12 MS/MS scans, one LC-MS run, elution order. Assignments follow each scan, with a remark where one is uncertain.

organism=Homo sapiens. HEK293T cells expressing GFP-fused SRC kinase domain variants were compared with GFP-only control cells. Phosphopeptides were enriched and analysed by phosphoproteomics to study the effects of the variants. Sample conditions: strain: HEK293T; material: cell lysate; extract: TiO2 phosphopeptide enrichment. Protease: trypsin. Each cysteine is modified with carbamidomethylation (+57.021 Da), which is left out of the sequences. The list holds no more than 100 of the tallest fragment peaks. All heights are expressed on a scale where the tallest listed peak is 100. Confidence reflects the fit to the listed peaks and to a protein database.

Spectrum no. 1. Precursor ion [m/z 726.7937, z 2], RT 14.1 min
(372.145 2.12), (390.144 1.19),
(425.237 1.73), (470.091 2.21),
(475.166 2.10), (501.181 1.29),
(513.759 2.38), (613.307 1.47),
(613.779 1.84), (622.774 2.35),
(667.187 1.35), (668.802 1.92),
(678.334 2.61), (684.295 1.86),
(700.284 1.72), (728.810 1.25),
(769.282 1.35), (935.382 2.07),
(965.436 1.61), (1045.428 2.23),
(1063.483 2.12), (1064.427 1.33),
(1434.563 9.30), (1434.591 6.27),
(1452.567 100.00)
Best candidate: EGREPDYSEY[Phospho]K (prob. 0.55) / none of these (prob. 0.45)
Peak assignments:
y2	390.144
y5	769.282
b6	684.295
y3-H2O	501.181
b9-H2O	1045.428
p	1452.567

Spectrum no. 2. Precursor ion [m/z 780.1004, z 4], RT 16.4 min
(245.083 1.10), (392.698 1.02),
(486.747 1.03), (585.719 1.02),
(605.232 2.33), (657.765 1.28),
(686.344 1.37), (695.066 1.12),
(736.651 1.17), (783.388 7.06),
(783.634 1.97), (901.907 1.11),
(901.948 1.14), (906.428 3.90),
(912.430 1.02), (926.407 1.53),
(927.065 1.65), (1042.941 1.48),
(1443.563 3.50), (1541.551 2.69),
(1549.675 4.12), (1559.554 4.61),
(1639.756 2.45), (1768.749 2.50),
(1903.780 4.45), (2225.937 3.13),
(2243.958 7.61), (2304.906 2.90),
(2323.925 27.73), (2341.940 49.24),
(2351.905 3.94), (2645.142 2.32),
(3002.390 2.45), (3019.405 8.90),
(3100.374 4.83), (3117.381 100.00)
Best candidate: DAASKPSGEGSFSKPGDGGS[Phospho]PSKPSDHEPPK (prob. 0.40) / DAASKPSGEGSFSKPGDGGSPS[Phospho]KPSDHEPPK (prob. 0.15) / none of these (prob. 0.45)
These differ only in where the modification sits.
Peak assignments for the first candidate:
y8	906.428
y17	1768.749
y26	2645.142
p	3117.381

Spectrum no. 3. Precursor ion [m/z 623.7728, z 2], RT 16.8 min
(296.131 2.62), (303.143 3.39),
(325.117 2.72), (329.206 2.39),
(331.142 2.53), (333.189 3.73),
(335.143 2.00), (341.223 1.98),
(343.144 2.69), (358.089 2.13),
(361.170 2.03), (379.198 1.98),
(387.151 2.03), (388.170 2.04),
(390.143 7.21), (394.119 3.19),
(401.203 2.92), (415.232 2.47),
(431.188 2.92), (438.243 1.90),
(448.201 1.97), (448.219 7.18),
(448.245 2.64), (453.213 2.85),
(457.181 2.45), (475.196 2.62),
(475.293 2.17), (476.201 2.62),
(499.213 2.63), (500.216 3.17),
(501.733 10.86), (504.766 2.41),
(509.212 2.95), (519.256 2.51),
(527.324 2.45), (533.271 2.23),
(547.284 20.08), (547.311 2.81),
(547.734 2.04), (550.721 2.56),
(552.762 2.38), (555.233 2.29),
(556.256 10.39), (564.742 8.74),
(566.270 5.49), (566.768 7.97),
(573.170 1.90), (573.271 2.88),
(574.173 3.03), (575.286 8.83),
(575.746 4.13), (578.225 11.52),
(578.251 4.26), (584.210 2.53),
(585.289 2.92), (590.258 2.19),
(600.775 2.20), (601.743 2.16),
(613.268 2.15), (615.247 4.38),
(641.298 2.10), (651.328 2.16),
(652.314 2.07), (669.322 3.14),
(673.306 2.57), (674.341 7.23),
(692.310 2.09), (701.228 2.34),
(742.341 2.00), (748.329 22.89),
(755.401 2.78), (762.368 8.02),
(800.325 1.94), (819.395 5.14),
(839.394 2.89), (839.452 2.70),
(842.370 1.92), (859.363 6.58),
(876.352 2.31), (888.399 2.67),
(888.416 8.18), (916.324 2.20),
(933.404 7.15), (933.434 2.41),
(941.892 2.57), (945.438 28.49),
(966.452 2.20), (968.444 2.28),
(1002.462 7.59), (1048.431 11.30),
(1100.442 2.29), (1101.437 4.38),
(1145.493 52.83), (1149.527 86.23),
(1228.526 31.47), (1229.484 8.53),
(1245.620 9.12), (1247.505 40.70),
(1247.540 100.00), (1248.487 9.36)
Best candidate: TPDGQGLSTY[Phospho]K (prob. 0.99)
Peak assignments:
y2	390.143
y4	578.225
y6	748.329
y8	933.404
y9	1048.431
y10	1145.493
b5	499.213
b7	669.322
b10	1100.442
y5-H2O	673.306
y7-NH3	859.363
y10-NH3^2	564.742
b9-H2O	839.394

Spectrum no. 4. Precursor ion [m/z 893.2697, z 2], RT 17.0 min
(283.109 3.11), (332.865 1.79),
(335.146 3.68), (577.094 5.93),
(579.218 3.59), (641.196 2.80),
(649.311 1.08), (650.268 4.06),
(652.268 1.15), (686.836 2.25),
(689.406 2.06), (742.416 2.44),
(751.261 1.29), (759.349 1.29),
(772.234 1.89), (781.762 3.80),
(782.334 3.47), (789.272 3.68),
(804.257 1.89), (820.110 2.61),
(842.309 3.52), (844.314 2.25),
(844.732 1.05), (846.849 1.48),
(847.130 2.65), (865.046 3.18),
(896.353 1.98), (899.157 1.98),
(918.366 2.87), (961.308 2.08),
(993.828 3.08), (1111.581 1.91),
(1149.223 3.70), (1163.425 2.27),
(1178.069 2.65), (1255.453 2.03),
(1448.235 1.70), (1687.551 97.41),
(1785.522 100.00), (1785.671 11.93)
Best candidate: [Acetyl]-S[Phospho]NGY[Phospho]EDHMAEDCR (prob. 0.90)
Peak assignments:
y2	335.146
y4	579.218
y5	650.268
y7	918.366
b3-H3PO4	283.109
p	1785.522

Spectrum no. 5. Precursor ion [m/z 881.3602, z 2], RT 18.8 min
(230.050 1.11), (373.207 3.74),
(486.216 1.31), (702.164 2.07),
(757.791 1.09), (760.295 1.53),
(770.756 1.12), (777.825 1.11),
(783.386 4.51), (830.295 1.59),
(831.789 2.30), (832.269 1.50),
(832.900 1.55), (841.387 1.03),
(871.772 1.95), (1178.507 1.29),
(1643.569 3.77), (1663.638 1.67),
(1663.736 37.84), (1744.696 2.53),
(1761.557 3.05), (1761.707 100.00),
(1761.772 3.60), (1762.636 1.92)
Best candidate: LEDQLS[Phospho]EGRNS[Phospho]PEK (prob. 0.60) / none of these (prob. 0.40)
Peak assignments:
y3	373.207
y12^2	760.295
b4	486.216
y10-H3PO4	1178.507
p	1761.707

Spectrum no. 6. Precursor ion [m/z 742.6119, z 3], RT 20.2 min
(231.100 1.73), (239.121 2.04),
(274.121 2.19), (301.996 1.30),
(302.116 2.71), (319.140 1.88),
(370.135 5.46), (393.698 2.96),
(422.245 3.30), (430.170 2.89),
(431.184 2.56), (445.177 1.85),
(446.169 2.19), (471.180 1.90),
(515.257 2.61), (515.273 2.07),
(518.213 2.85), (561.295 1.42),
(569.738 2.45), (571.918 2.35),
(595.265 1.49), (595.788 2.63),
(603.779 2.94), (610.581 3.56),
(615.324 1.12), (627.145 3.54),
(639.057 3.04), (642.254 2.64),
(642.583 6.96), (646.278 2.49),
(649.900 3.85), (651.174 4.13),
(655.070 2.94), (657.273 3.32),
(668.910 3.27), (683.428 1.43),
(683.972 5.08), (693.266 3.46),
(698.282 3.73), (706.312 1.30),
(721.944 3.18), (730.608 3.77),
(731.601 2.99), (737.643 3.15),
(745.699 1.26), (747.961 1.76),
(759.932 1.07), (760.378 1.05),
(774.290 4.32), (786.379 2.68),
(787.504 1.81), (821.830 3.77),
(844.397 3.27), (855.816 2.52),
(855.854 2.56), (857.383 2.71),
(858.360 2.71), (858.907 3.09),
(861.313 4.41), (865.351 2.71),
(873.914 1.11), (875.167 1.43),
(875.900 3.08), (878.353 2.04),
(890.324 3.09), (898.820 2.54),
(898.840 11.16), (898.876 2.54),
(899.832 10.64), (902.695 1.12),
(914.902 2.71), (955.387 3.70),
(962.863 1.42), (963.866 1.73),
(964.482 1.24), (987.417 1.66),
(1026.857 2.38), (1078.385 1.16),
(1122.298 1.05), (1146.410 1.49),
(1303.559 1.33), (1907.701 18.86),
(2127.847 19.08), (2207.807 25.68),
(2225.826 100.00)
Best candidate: DWQSY[Phospho]Y[Phospho]YHHPQDRDR (prob. 0.25) / DWQSY[Phospho]YY[Phospho]HHPQDRDR (prob. 0.20) / DWQSYY[Phospho]Y[Phospho]HHPQDRDR (prob. 0.15) / none of these (prob. 0.40)
These differ only in where the modification sits.
Peak assignments for the first candidate:
y6	786.379
y6^2	393.698
y12^2	898.840
y13^2	962.863
b2	302.116
b3	430.170
y9-NH3^2	603.779
y12-NH3^2	890.324
y13-NH3	1907.701
a2	274.121
p	2225.826

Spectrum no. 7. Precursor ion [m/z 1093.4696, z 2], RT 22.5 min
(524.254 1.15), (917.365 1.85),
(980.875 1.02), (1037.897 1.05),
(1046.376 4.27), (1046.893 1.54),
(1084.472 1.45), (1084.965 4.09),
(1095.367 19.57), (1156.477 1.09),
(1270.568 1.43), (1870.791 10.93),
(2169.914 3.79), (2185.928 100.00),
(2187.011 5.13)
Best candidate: STQPQQNNEELPTY[Phospho]EEAK (prob. 0.40) / STQPQQNNEELPT[Phospho]YEEAK (prob. 0.20) / none of these (prob. 0.40)
These differ only in where the modification sits.
Peak assignments for the first candidate:
y7	917.365
b10	1156.477
b5-H2O	524.254
p-H2O^2	1084.472
p-NH3^2	1084.965
p	2185.928

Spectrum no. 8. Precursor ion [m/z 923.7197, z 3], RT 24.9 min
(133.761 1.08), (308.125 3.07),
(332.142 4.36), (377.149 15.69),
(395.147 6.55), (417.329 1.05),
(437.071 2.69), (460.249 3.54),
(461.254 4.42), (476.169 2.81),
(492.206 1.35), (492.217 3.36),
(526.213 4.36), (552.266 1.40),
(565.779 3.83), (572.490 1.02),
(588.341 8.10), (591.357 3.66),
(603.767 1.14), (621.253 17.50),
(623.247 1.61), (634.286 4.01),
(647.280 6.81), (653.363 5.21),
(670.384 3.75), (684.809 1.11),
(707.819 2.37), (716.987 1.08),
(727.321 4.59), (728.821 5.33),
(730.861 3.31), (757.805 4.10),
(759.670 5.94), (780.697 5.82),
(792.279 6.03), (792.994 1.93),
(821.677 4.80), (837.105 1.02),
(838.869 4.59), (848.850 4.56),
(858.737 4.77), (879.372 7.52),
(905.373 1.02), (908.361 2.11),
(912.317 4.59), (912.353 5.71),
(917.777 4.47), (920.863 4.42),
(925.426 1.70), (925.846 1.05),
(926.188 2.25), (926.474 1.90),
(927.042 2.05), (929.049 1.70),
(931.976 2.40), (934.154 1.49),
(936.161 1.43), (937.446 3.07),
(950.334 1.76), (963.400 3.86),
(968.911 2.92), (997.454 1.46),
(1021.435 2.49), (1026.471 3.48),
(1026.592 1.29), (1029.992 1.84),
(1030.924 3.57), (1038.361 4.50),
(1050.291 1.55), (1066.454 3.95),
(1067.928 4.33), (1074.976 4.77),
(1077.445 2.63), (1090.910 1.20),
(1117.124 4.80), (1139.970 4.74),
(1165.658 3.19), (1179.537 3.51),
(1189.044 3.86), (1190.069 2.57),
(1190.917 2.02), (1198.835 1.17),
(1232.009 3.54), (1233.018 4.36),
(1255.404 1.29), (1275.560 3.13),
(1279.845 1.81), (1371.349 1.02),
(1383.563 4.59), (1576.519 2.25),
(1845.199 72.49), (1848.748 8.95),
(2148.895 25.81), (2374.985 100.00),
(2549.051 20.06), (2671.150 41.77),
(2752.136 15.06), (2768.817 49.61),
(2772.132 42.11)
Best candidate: GYSSPEPDIQDSSGS[Phospho]EAQS[Phospho]VKPSTR (prob. 0.30) / GYSSPEPDIQDS[Phospho]SGSEAQS[Phospho]VKPSTR (prob. 0.25) / GYSSPEPDIQDSS[Phospho]GSEAQS[Phospho]VKPSTR (prob. 0.15) / GYSSPEPDIQDS[Phospho]SGS[Phospho]EAQSVKPSTR (prob. 0.10) / none of these (prob. 0.20)
These differ only in where the modification sits.
Peak assignments for the first candidate:
y4	460.249
y5	588.341
y16^2	912.353
y17^2	968.911
y19	2148.895
y21	2374.985
y23	2549.051
b3	308.125
b5	492.206
b6	621.253
y6-NH3	670.384
y19-NH3^2	1066.454
b4-H2O	377.149
int(PEPDI)	552.266

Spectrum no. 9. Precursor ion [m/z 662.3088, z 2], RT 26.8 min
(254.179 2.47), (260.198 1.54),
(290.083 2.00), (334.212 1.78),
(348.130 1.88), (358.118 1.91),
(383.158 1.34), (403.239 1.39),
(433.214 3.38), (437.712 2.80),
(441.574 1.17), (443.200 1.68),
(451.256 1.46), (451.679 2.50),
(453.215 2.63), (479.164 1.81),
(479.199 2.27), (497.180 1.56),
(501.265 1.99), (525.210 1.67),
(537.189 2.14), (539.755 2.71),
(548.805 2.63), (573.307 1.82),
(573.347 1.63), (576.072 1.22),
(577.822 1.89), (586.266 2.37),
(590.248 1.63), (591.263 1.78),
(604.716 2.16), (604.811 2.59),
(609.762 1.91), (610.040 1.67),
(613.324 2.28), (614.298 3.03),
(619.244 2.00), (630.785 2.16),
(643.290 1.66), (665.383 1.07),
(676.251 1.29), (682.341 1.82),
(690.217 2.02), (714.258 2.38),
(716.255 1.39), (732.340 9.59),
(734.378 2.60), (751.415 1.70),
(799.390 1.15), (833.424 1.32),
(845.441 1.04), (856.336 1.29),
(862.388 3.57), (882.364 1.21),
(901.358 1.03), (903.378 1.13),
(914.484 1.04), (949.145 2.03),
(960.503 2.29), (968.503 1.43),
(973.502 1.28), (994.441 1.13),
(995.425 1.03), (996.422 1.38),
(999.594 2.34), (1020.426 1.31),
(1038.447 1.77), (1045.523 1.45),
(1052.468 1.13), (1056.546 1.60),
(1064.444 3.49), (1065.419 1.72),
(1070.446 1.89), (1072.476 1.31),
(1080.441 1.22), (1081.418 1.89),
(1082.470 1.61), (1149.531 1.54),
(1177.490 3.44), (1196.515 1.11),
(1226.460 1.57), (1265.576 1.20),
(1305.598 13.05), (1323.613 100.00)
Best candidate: RPPGY[Phospho]YSYLK (prob. 0.40) / RPPGYY[Phospho]SYLK (prob. 0.35) / RPPGYYSY[Phospho]LK (prob. 0.10) / none of these (prob. 0.15)
These differ only in where the modification sits.
Peak assignments for the first candidate:
y2	260.198
y8	1070.446
b7	901.358
b8	1064.444
b9	1177.490
y8-H2O	1052.468
p-H3PO4^2	613.324
p	1323.613

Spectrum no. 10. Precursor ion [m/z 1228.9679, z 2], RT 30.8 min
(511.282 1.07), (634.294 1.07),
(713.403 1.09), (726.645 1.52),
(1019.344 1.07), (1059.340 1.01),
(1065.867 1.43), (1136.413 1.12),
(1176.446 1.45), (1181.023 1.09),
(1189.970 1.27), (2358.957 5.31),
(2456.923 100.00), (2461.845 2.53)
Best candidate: SMDSY[Phospho]LNQSYGMDNHSGGGGGSR (prob. 0.35) / S[Phospho]MDSYLNQSYGMDNHSGGGGGSR (prob. 0.10) / SMDS[Phospho]YLNQSYGMDNHSGGGGGSR (prob. 0.05) / none of these (prob. 0.50)
These differ only in where the modification sits.
Peak assignments for the first candidate:
y8	634.294
b8	1019.344
y22-H2O^2	1176.446
p	2456.923

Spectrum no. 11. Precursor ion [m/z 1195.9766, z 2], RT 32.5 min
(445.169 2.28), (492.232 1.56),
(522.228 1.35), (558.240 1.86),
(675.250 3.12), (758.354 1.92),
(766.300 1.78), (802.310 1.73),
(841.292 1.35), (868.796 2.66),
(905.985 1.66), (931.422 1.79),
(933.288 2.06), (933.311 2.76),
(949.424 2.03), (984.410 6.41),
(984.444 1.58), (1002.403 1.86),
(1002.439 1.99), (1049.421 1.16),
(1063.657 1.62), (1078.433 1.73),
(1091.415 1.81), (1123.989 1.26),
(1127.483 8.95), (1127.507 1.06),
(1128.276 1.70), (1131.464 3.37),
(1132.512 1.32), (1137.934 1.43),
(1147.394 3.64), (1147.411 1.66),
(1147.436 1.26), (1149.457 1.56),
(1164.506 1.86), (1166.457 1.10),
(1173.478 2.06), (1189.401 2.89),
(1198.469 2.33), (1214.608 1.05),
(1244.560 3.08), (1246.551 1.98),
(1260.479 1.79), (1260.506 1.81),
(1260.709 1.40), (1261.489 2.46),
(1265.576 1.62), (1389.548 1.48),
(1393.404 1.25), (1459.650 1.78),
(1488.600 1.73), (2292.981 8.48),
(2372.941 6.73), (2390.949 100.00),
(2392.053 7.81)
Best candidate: AEEVEDETVELDVS[Phospho]DEEM[Oxidation]AR (prob. 0.90)
Peak assignments:
y4	522.228
y6	766.300
y7	933.311
y9	1147.394
y10	1260.479
y11	1389.548
y12	1488.600
b5	558.240
b7	802.310
b9	1002.439
b10	1131.464
b11	1244.560
y9-H3PO4	1049.421
b9-H2O	984.410
p	2390.949
y10 13C	1261.489

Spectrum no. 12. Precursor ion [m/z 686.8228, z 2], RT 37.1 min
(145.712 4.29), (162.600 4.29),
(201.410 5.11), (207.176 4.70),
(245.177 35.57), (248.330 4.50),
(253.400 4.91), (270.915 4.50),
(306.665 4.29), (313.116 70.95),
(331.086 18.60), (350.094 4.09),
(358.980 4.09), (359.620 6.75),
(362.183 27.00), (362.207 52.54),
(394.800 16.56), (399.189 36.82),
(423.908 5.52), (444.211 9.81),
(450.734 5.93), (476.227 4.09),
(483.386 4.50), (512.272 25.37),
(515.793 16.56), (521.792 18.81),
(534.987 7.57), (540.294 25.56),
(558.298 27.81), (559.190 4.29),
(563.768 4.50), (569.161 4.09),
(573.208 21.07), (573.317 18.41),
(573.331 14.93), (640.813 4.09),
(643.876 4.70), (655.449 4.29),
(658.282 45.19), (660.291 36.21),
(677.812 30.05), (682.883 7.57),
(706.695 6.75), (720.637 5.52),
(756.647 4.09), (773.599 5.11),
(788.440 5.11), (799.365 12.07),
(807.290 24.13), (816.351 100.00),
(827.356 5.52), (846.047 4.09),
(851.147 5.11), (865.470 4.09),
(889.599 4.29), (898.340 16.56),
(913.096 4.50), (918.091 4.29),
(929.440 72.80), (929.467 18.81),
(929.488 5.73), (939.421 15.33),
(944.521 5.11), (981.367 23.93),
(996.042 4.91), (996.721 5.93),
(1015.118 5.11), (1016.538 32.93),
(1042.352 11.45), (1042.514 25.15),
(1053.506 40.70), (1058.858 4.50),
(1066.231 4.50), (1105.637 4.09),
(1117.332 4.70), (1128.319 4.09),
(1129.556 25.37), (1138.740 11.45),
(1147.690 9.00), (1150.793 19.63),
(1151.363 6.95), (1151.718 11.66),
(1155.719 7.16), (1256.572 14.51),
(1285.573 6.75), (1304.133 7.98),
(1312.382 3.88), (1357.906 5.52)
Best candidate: ENSLLY[Phospho]SEIPK (prob. 0.99)
Peak assignments:
y5	573.331
y6	816.351
y7	929.440
y8	1042.514
y9	1129.556
b4	444.211
b3-H2O	313.116
p-H2O^2	677.812